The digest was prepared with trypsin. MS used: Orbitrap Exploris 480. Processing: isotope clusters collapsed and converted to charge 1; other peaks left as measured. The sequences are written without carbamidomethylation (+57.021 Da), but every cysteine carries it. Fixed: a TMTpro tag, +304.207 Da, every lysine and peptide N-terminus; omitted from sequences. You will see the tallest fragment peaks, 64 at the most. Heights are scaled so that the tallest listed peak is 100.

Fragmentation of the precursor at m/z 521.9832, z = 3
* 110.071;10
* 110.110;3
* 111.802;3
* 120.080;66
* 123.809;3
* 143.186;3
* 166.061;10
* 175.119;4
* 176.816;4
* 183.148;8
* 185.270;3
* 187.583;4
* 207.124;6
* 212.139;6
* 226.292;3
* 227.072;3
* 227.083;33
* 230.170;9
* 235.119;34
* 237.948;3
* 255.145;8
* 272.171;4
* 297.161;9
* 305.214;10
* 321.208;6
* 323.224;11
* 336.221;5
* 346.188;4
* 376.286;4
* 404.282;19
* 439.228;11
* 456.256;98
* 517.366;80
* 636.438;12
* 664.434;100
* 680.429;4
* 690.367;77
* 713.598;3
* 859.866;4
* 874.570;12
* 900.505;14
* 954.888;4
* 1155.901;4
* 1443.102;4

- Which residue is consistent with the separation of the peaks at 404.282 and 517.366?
  Here the gap is 113.084, a match for leucine or isoleucine (L/I) with its residue mass of 113.084.

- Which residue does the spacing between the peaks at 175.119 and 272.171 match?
  Measured gap 97.052 versus residue mass 97.053: a match to proline (P).

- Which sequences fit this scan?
  VLFPLPHPSPR - very high, 99%

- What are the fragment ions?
  - 175.119: y1
- 272.171: y2
- 456.256: y4
- 297.161: y5(2+)
- 690.367: y6
- 900.505: y8
- 404.282: b1
- 517.366: b2
- 664.434: b3
- 874.570: b5
- 255.145: y2-NH3
- 439.228: y4-NH3
- 376.286: a1
- 636.438: a3
- 207.124: PH-CO internal
- 235.119: PH internal
- 110.071: imm H
- 120.080: imm F
- 305.214: intact tag

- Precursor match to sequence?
  Taking 521.9825 as the calculated m/z, the error equals +1.3 ppm.

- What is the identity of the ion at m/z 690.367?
  mz=690.367; ion=y6; description=the last 6 residues (PHPSPR), charge 1+

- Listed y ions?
  y1, y2, y4, y5, y6 and y8.

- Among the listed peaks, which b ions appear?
  b1, b2, b3 and b5.